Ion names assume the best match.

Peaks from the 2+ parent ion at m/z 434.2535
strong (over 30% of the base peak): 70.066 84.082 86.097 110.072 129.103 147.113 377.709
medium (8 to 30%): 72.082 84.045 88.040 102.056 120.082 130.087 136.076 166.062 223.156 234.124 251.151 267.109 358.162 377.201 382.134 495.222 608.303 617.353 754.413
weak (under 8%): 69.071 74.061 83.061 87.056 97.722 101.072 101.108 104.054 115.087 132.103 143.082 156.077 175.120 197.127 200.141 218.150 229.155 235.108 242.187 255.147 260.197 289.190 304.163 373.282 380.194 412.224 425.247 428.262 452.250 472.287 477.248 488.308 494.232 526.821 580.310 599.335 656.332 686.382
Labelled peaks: y1 +K = 147.11, y2 +L = 260.20, y3 +L = 373.28, y4 +D = 488.31, y5 +E = 617.35, y6 +H = 754.41, y6^2 = 377.71, b2 +IH = 251.15, b3 +E = 380.19, b4 +D = 495.22, b5 +L = 608.30, y1-18 = 129.10, y1-17 = 130.09, y2-18 = 242.19, a2 = 223.16, a5 = 580.31, precursor-18^2 = 425.25, int HE = 267.11, int EDL = 358.16, int HED = 382.13, Imm-E-18 = 84.05, Imm-K-17 = 84.08, Imm-L/I = 86.10, Imm-D = 88.04, Imm-K = 101.11, Imm-E = 102.06, Imm-H = 110.07
Ranking:
  IHEDLLK (99%)
Formula: C39H66N10O12
Intensity explained: 74%
Protein: EF-hand domain-containing protein (NEMVEDRAFT_v1g240868, A7RUY1)
Protein positions: 117-123
Species: Nematostella vectensis
Residues whose order the peaks leave open: none

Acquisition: The sample originates from Nematostella vectensis. Conditions of this sample: material: whole polyps (3 females pooled); strain: North Carolina population; treatment: control (20 °C, normal conditions). Proteins were digested with trypsin. Setup: Q Exactive, HCD.